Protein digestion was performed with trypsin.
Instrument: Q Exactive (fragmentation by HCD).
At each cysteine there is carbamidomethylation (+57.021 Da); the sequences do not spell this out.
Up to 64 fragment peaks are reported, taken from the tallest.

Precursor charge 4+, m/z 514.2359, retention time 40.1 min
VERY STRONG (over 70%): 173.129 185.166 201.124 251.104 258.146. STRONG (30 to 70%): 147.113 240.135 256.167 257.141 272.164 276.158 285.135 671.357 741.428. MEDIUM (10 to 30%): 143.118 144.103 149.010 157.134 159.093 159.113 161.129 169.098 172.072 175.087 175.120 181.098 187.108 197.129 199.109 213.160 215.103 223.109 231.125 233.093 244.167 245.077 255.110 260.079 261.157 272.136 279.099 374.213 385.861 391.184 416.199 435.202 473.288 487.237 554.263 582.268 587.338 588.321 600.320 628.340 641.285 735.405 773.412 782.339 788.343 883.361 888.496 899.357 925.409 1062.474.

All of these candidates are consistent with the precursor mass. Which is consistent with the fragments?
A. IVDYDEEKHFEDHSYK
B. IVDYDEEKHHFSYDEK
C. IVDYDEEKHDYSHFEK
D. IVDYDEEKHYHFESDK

B, sequence IVDYDEEKHHFSYDEK.

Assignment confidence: firm, 99%
Peak identities:
147.113,y1+
185.166,a2+
213.160,b2+
258.146,y2-H2O+
276.158,y2+
391.184,y3+
641.285,y5+
782.339,y12++
788.343,y6+
925.409,y7+
1062.474,y8+